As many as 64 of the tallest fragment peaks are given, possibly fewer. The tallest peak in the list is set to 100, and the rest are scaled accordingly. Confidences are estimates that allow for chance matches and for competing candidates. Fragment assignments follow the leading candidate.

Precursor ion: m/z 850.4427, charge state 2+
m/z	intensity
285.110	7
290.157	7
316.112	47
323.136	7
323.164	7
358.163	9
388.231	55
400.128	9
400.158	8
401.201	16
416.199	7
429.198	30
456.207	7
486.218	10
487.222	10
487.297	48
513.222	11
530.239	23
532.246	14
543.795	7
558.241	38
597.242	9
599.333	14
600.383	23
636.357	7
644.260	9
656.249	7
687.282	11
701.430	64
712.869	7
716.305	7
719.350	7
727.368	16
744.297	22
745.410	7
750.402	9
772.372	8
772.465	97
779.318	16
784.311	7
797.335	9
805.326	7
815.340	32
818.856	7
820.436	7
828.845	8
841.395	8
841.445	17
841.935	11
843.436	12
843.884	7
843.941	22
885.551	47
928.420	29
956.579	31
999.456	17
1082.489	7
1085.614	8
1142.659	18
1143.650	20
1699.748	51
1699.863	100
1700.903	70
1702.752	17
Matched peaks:
ion	m/z
b3	316.112
int EDI	358.163
y3	388.231
a4	401.201
b4	429.198
y4	487.297
b5	558.241
b6-H2O	597.242
y5	600.383
y12^2+	636.357
y6	701.430
a7	716.305
b7	744.297
y14^2+	750.402
y7	772.465
b8-H2O	797.335
b8	815.340
prec-H2O^2+	841.445
prec-NH3^2+	841.935
y8	885.551
b9	928.420
y9	956.579
b10	999.456
b11-H2O	1082.489
y10	1085.614
y11	1142.659
Ranked matches:
1. AEDIEGEALATLVVNR (confidence 99%)
Modified residues: none
Mass error: -4.7 ppm
Explained intensity: 55%
Backbone bonds with an ion: 12 of 15
Protein: Chaperonin GroEL (groEL, B2UKV8)
Protein positions: 250-265
Order not fixed by the main ion series: A1-E2, V14-R16

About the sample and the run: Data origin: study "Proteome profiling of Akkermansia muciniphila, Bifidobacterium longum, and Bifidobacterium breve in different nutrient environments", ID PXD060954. Sample species: Akkermansia muciniphila ATCC BAA-835. Sample conditions: strain: ATCC BAA-835; treatment: monoculture; medium: BHI base medium; material: cell pellet; time: 24 h. Protease: trypsin. Acquisition was done on timsTOF Pro.